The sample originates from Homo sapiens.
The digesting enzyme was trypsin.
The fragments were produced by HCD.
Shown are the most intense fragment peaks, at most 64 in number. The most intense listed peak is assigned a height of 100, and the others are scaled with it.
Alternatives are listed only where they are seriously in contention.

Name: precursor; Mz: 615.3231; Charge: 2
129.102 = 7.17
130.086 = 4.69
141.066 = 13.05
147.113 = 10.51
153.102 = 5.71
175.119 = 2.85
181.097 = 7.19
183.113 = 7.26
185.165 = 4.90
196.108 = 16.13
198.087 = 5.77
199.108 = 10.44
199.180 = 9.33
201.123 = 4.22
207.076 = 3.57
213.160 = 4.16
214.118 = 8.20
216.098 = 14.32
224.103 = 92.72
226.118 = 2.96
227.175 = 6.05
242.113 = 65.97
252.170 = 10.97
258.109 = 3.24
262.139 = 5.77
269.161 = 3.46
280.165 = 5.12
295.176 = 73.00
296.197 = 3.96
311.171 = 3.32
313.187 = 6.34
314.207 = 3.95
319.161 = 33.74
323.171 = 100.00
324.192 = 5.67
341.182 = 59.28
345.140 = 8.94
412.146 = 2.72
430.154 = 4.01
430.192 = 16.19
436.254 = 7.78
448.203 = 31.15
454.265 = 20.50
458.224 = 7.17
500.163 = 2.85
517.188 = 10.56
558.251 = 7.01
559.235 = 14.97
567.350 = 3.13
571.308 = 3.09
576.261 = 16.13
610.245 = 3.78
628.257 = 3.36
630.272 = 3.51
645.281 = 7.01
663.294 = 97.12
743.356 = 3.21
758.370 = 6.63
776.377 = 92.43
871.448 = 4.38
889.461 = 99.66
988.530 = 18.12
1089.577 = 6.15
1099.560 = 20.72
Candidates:
* (carb)-PTVIISQEGDK (very high, 99%)
Chemical formula: C52H88N14O20
Calculated mass: 1228.6299 Da
Error: +1.4 ppm
Bonds covered: 10 of 10
From protein: Fatty acid-binding protein, brain (FABP7, O15540)
Protein positions: 39-49
Protein's organism: Homo sapiens
Measured neutral mass: 1228.632 Da
Residues the ladder does not order: none
Marked peaks:
* 129.10 = y1-H2O
* 130.09 = y1-NH3
* 141.07 = b1
* 147.11 = y1
* 183.11 = int. TV-H2O
* 185.17 = int. VI-CO
* 198.09 = int. SQ-H2O
* 199.18 = int. II-CO
* 201.12 = int. TV
* 213.16 = int. VI
* 214.12 = a2
* 216.10 = int. SQ
* 224.10 = b2-H2O
* 227.18 = int. II
* 242.11 = b2
* 258.11 = int. QE
* 262.14 = y2
* 296.20 = int. TVI-H2O
* 313.19 = a3
* 314.21 = int. TVI
* 319.16 = y3
* 323.17 = b3-H2O
* 341.18 = b3
* 345.14 = int. SQE
* 430.15 = int. QEGD
* 430.19 = y4-H2O
* 436.25 = b4-H2O
* 448.20 = y4
* 454.27 = b4
* 458.22 = int. ISQE
* 558.25 = y5-H2O
* 559.24 = y5-NH3
* 567.35 = b5
* 576.26 = y5
* 645.28 = y6-H2O
* 663.29 = y6
* 758.37 = y7-H2O
* 776.38 = y7
* 871.45 = y8-H2O
* 889.46 = y8
* 988.53 = y9
* 1089.58 = y10